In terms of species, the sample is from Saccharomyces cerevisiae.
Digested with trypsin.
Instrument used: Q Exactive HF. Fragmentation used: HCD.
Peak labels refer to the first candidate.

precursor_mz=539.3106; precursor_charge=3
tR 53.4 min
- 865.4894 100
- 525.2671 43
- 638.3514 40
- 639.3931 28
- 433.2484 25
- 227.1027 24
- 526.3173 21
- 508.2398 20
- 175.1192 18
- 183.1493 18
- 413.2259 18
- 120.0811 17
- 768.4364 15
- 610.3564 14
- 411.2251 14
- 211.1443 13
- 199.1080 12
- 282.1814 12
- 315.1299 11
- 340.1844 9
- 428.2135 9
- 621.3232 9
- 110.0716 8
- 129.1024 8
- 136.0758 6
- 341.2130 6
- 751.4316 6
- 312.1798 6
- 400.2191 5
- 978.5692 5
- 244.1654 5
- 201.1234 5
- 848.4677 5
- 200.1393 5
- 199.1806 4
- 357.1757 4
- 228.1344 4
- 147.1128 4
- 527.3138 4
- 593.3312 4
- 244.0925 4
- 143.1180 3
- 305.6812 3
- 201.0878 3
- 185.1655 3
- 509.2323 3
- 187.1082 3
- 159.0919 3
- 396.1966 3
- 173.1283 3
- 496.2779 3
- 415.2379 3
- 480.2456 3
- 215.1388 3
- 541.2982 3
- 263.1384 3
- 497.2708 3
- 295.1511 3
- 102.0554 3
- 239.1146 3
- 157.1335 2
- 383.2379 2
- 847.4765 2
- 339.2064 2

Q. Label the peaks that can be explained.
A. y1 175.1192, y2 312.1798, y3 413.2259, y5 639.3931, y6 768.4364, y7 865.4894, y7 2+ 433.2484, y8 978.5692, b2 211.1443, b3 282.1814, b4 411.2251, b5 525.2671, b6 638.3514, b7 751.4316, y2-NH3 295.1511, y3-NH3 396.1966, y7-H2O 847.4765, y7-NH3 848.4677, b5-NH3 508.2398, b6-NH3 621.3232, a2 183.1493, a5 497.2708, a6 610.3564, internal-PE-CO 199.1080, internal-NI-CO 200.1393, internal-AE 201.0878, internal-IT 215.1388, internal-PE 227.1027, internal-NI 228.1344, internal-TH 239.1146, internal-EN 244.0925, internal-AEN 315.1299, internal-LPE 340.1844, internal-ENI 357.1757, internal-LAEN 428.2135, immonium E 102.0554, immonium H 110.0716

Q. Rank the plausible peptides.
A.
  PLAENILPEIITHR: 0.99

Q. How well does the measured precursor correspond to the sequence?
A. The computed m/z is 539.3104; the error is therefore +0.4 ppm.

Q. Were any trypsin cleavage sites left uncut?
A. None.

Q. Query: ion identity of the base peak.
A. That peak, m/z 865.4894, is y7: the last 7 residues (PEIITHR), charge 1+.